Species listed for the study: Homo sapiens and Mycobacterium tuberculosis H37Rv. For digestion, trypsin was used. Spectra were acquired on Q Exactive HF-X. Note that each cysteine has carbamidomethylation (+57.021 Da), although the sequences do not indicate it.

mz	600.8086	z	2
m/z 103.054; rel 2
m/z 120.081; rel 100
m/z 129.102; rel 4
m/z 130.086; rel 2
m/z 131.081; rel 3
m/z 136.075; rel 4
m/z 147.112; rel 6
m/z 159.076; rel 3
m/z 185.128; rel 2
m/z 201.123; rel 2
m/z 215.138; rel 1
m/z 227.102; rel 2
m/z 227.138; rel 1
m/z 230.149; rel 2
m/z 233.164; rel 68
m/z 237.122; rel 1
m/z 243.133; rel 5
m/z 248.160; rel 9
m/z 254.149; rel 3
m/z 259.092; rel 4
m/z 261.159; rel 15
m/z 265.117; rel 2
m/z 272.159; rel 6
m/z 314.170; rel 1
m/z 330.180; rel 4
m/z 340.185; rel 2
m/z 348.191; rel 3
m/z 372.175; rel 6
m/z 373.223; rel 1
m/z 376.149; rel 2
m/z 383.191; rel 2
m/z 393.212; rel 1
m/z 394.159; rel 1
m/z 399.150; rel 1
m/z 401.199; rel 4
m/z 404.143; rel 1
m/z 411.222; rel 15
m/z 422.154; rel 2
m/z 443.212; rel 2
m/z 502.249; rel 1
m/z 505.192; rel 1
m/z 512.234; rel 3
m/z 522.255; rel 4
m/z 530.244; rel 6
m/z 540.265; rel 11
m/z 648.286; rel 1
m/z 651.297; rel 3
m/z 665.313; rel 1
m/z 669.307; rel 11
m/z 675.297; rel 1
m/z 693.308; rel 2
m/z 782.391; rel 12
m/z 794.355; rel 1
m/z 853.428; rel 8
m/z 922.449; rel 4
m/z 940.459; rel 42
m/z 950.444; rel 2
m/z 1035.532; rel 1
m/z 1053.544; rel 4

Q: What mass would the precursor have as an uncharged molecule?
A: Computed: 1199.603 Da. Method: (m/z − 1.00728) × 2.

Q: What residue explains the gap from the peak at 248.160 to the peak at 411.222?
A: A difference of 163.062 is observed; it matches tyrosine (Y), residue mass 163.063.

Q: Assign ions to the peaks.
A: y1 147.112 | y2 248.160 | y3 411.222 | y4 540.265 | y5 669.307 | y6 782.391 | y7 853.428 | y8 940.459 | y9 1053.544 | b2 261.159 | b3 348.191 | y1-H2O 129.102 | y1-NH3 130.086 | y2-H2O 230.149 | y3-H2O 393.212 | y4-H2O 522.255 | y5-H2O 651.297 | y8-H2O 922.449 | y9-H2O 1035.532 | b3-H2O 330.180 | a2 233.164 | SA-CO internal 131.081 | SA internal 159.076 | AL internal 185.128 | LS internal 201.123 | LE-CO internal 215.138 | YT-CO internal 237.122 | LE internal 243.133 | LSA-H2O internal 254.149 | EE internal 259.092 | YT internal 265.117 | LSA internal 272.159 | ALE internal 314.170 | LEE internal 372.175 | EYT-H2O internal 376.149 | EYT internal 394.159 | SALE internal 401.199 | EEY-H2O internal 404.143 | EEY internal 422.154 | ALEE internal 443.212 | immonium F 120.081 | immonium Y 136.075

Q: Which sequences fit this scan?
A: {"FLSALEEYTK": 0.99}

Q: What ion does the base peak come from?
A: m/z 120.081: immonium F, the immonium ion of phenylalanine.

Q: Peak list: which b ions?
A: b2 and b3.

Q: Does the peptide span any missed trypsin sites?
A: Zero missed sites.

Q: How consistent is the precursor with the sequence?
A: Calculated m/z 600.8110 implies an error of -4.0 ppm.